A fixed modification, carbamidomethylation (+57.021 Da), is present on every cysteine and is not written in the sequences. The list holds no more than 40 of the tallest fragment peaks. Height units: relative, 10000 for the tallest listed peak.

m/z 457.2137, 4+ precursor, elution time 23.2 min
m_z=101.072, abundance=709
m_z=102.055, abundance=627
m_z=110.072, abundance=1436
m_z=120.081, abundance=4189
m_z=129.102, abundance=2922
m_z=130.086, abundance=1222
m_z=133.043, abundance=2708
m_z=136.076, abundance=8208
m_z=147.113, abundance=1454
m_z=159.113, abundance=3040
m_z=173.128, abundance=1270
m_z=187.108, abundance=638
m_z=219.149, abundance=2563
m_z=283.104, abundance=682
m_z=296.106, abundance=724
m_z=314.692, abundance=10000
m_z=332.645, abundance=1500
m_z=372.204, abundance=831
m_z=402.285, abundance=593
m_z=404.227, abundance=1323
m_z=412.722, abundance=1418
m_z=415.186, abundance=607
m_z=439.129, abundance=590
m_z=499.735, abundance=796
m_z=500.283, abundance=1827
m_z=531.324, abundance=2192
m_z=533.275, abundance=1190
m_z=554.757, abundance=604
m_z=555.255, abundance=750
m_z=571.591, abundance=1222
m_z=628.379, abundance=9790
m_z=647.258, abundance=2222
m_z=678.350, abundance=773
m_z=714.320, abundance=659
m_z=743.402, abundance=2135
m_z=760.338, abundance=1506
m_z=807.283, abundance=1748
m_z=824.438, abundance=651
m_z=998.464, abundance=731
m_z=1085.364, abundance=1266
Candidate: ICRESNCYDPERVK (prob. 99%)
Error: +0.5 ppm | Explained intensity: 58% | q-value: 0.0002 | Residues the ladder does not order: C2-N6, C7-Y8, R12-V13
Matched peaks:
m_z=101.072, abundance=709, label=n/a
m_z=102.055, abundance=627, label=E immonium
m_z=110.072, abundance=1436, label=n/a
m_z=120.081, abundance=4189, label=n/a
m_z=129.102, abundance=2922, label=y1-H2O
m_z=130.086, abundance=1222, label=y1-NH3
m_z=133.043, abundance=2708, label=C(cam) immonium
m_z=136.076, abundance=8208, label=Y immonium
m_z=147.113, abundance=1454, label=y1
m_z=159.113, abundance=3040, label=n/a
m_z=173.128, abundance=1270, label=n/a
m_z=187.108, abundance=638, label=n/a
m_z=219.149, abundance=2563, label=n/a
m_z=283.104, abundance=682, label=n/a
m_z=296.106, abundance=724, label=n/a
m_z=314.692, abundance=10000, label=y5^2
m_z=332.645, abundance=1500, label=n/a
m_z=372.204, abundance=831, label=y6^2
m_z=402.285, abundance=593, label=y3
m_z=404.227, abundance=1323, label=n/a
m_z=412.722, abundance=1418, label=n/a
m_z=415.186, abundance=607, label=n/a
m_z=439.129, abundance=590, label=int. CYD
m_z=499.735, abundance=796, label=n/a
m_z=500.283, abundance=1827, label=n/a
m_z=531.324, abundance=2192, label=y4
m_z=533.275, abundance=1190, label=n/a
m_z=554.757, abundance=604, label=n/a
m_z=555.255, abundance=750, label=n/a
m_z=571.591, abundance=1222, label=y13^3
m_z=628.379, abundance=9790, label=y5
m_z=647.258, abundance=2222, label=n/a
m_z=678.350, abundance=773, label=n/a
m_z=714.320, abundance=659, label=n/a
m_z=743.402, abundance=2135, label=y6
m_z=760.338, abundance=1506, label=b6
m_z=807.283, abundance=1748, label=n/a
m_z=824.438, abundance=651, label=n/a
m_z=998.464, abundance=731, label=n/a
m_z=1085.364, abundance=1266, label=n/a

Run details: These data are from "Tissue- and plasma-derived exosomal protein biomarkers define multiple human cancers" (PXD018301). The study's record names Homo sapiens and Mus musculus. The study profiles the proteome of exosomes and exomeres from cancer cell lines, tissue explants, plasma and other bodily fluids to find pan-exosome markers and cancer-specific exosomal protein biomarkers. Experimental condition: strain: AsPC-1 (pancreatic cancer cell line); material: exosomes from cell culture supernatant; extract: sequential ultracentrifugation, tryptic digest. The sample was digested using trypsin. Precursor fragmentation: HCD.